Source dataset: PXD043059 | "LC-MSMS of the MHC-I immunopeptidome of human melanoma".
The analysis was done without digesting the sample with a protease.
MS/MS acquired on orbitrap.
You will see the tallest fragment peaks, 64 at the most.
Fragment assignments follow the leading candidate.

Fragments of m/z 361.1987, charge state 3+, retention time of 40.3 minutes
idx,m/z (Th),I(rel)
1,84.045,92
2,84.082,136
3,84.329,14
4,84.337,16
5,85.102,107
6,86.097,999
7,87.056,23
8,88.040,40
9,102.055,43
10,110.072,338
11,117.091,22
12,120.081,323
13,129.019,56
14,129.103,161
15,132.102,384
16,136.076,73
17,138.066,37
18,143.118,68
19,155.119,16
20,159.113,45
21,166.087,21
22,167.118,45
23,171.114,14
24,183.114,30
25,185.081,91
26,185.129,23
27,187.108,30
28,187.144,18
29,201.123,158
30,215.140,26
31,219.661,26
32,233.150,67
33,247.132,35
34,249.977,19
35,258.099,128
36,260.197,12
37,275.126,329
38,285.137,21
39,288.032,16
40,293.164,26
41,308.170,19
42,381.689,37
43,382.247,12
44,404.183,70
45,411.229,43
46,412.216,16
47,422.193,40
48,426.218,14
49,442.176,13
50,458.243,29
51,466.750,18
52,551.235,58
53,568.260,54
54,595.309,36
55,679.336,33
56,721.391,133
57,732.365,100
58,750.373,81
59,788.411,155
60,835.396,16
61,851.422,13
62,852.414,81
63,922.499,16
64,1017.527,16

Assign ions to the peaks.
84.045 = Imm-E-H2O, 84.082 = Imm-K-NH3, 86.097 = Imm-L/I, 102.055 = Imm-E, 110.072 = Imm-H, 120.081 = Imm-F, 132.102 = y1, 138.066 = b2(2+), 143.118 = internal AV-CO, 171.114 = internal AV, 183.114 = internal VT-H2O, 201.123 = internal VT, 215.140 = y2-H2O, 233.150 = y2, 247.132 = a2, 275.126 = b2, 285.137 = internal HF, 404.183 = b3-H2O, 422.193 = b3, 551.235 = b4, 679.336 = b5, 732.365 = b6-H2O, 750.373 = b6

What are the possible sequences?
  HHFEKAVTL | 99%

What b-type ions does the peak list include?
b2, b3, b4, b5 and b6.

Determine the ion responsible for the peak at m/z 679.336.
The identity of the m/z 679.336 peak is b5: the first 5 residues (HHFEK), charge 1+.